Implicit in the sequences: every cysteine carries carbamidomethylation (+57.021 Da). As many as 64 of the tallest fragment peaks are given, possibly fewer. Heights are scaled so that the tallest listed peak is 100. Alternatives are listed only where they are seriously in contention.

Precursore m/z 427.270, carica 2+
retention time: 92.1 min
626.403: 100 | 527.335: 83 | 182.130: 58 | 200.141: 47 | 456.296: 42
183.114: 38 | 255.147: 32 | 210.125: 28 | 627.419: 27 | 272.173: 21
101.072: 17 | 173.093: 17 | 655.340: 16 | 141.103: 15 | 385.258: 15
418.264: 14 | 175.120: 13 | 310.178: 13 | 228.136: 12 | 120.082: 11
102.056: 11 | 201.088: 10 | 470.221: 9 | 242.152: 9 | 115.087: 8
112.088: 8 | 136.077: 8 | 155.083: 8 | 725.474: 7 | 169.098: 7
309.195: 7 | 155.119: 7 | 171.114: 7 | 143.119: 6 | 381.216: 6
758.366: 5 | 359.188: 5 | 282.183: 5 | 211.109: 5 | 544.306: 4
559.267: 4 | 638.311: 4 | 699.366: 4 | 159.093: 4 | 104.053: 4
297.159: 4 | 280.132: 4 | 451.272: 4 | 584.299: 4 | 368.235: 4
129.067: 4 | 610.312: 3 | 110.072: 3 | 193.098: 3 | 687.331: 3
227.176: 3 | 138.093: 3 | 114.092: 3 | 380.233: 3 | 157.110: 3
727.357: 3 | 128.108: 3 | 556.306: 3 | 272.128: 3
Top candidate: QVVAALPR
How sure: very strong
Molecular formula: C38H68N12O10
Calculated monoisotopic mass: 852.5181 Da
Intensity explained: 60%
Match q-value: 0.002
From protein: Vitellogenin (A0A8R2M827)
Location: 533-540
Species: Bombyx mori
Cleavage: one end was not made by the enzyme
Stretches of unproven order: none
Peaks accounted for: 101.072 -> a1 | 112.088 -> imm R-NH3 | 143.119 -> internal-VA-CO | 157.110 -> y1-H2O | 171.114 -> internal-VA | 175.120 -> y1 | 200.141 -> a2 | 210.125 -> b2-H2O | 211.109 -> b2-NH3 | 228.136 -> b2 | 242.152 -> internal-VAA | 255.147 -> y2-NH3 | 272.173 -> y2 | 282.183 -> internal-ALP | 309.195 -> b3-H2O | 310.178 -> b3-NH3 | 368.235 -> y3-NH3 | 380.233 -> b4-H2O | 381.216 -> b4-NH3 | 385.258 -> y3 | 418.264 -> precursor-H2O^2 | 451.272 -> b5-H2O | 456.296 -> y4 | 527.335 -> y5 | 626.403 -> y6 | 725.474 -> y7

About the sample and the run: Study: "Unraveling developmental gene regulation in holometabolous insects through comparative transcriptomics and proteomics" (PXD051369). The sample was sourced from Bombyx mori. The sample: material: whole animal; time: egg, freshly laid (white); stage: egg. The proteins underwent trypsin digestion. Instrument used: Orbitrap Exploris 480. Fragmentation used: HCD.